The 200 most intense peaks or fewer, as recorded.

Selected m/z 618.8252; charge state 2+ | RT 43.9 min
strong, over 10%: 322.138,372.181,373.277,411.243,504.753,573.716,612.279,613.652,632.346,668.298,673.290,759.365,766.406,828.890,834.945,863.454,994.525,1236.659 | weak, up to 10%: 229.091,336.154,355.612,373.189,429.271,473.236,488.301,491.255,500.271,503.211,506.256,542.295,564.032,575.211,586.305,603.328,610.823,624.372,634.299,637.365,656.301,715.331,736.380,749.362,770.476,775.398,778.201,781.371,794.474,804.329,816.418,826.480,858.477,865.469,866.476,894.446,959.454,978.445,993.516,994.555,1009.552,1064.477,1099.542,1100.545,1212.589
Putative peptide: DKQVYDDIIK (prob. 50%) or DKQVYDDILK (prob. 50%)
Leucine and isoleucine cannot be told apart here.
Neutral mass: 1235.636 Da
Assignments (best match): 372.181 -> b3; 373.277 -> y3; 488.301 -> y4; 586.305 -> y5-NH3; 603.328 -> y5; 749.362 -> y6-NH3; 766.406 -> y6; 865.469 -> y7; 866.476 -> y7 isotope; 959.454 -> b8-H2O; 993.516 -> y8

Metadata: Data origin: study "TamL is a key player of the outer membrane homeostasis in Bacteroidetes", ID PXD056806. Species sampled: Flavobacterium johnsoniae. Proteolysis was carried out with trypsin. Recorded on timsTOF Pro.